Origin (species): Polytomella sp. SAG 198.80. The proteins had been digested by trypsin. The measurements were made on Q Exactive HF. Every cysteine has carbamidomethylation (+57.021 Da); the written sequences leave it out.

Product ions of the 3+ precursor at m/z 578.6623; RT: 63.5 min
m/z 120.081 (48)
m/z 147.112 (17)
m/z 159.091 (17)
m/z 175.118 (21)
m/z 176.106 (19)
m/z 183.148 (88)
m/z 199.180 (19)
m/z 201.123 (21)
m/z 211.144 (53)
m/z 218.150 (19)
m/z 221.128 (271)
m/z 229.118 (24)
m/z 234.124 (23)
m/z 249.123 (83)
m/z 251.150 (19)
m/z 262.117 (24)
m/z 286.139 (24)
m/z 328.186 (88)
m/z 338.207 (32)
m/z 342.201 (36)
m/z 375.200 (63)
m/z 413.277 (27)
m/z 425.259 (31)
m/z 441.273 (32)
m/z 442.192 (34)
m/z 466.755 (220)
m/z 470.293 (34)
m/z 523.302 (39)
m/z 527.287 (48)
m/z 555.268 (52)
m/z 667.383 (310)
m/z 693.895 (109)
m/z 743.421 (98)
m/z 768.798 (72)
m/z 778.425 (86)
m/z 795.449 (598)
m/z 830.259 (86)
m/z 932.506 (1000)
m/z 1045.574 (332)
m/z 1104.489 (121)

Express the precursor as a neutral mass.
Computed: 1732.965 Da. Method: (m/z − 1.00728) × 3.

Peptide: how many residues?
Length: 14 residues.

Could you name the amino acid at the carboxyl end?
Residue: arginine (R).

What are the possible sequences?
TFVDLIIHQIEHLR
Conf.: 99%

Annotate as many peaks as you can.
ion	m/z
imm. F	120.081
y1	175.118
int DL-CO	201.123
a2	221.128
int DL	229.118
b2	249.123
int IH	251.150
int VDL	328.186
int DLI	342.201
y3	425.259
int VDLI	441.273
y7++	466.755
y8++	523.302
y5	667.383
y11++	693.895
y12++	743.421
y6-NH3	778.425
y6	795.449
y7	932.506
y8	1045.574

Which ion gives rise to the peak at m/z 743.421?
The annotation at m/z 743.421 is y12++, which stands for the last 12 residues (VDLIIHQIEHLR), charge 2+.

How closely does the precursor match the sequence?
From the calculated m/z, 578.6614, an error of +1.5 ppm follows.

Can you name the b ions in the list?
b2.